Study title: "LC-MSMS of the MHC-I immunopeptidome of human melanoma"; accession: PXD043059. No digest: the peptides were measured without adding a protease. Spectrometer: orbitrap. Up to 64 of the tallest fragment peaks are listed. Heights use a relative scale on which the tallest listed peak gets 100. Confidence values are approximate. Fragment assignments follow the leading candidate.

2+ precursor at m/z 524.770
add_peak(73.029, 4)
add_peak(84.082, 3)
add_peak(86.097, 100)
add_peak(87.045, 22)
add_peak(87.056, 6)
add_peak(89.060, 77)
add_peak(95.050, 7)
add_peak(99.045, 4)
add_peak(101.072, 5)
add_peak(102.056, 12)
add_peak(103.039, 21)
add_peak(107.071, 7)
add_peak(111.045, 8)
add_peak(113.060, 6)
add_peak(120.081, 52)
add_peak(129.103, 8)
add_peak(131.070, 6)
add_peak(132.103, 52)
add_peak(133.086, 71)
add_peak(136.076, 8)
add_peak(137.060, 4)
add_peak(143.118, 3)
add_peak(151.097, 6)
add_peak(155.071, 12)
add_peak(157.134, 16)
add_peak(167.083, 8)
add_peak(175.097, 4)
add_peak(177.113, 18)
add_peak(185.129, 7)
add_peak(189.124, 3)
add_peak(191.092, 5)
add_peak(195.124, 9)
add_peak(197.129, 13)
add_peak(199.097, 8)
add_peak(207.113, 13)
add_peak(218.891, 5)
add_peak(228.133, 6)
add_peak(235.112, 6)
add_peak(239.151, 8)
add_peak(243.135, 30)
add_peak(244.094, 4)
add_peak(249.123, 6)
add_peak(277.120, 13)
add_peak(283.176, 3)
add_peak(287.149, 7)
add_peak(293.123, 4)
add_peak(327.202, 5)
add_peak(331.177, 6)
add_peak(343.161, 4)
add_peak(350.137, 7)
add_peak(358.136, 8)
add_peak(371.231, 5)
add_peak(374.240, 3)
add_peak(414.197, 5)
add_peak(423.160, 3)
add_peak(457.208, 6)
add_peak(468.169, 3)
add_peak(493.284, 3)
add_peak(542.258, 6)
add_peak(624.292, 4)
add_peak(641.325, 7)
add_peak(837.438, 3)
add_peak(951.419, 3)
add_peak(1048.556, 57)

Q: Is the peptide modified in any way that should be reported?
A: Negative.

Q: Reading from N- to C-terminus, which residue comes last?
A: Leucine or isoleucine, written L/I.

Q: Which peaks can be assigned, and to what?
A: 86.097 [immonium L/I] | 87.056 [immonium N] | 101.072 [immonium Q] | 102.056 [immonium E] | 120.081 [immonium F] | 132.103 [y1] | 157.134 [a2] | 185.129 [b2] | 243.135 [y2-H2O] | 343.161 [int(LND)] | 358.136 [int(NDQ)] | 414.197 [b4] | 457.208 [int(NDQV)] | 542.258 [b5] | 624.292 [b6-NH3] | 641.325 [b6]

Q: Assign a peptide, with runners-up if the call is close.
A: ALNDQVFEI
Match confidence: near certain
Could also be: nothing close

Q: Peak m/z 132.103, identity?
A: The ion at m/z 132.103 is y1, corresponding to the last residue (I), charge 1+.

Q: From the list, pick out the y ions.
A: y1.